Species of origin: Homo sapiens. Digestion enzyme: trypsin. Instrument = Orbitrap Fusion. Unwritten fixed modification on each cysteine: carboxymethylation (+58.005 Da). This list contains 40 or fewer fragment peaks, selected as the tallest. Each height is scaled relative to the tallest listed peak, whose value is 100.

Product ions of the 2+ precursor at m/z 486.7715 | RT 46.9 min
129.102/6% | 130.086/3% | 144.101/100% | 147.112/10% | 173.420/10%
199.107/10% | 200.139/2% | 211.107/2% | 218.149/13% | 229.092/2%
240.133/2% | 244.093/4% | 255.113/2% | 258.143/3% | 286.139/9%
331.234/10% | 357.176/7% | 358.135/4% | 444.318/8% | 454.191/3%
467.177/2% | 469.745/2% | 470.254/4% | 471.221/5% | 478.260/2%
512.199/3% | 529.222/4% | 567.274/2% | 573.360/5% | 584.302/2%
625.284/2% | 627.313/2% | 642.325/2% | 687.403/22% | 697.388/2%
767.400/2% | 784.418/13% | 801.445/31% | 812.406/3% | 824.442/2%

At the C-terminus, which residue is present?
The residue is lysine (K).

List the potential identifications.
VGENEIIAK
Match confidence: secure

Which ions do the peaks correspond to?
687.403 (y6), 218.149 (y2), 331.234 (y3), 147.112 (y1), 286.139 (b3), 444.318 (y4), 357.176 (internal-NEI), 129.102 (a2), 573.360 (y5), 529.222 (b5), 512.199 (b5-NH3), 130.086 (y1-NH3), 258.143 (a3), 200.139 (y2-H2O), 478.260 (parent-NH3^2+), 625.284 (b6-NH3)

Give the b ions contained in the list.
b3 and b5.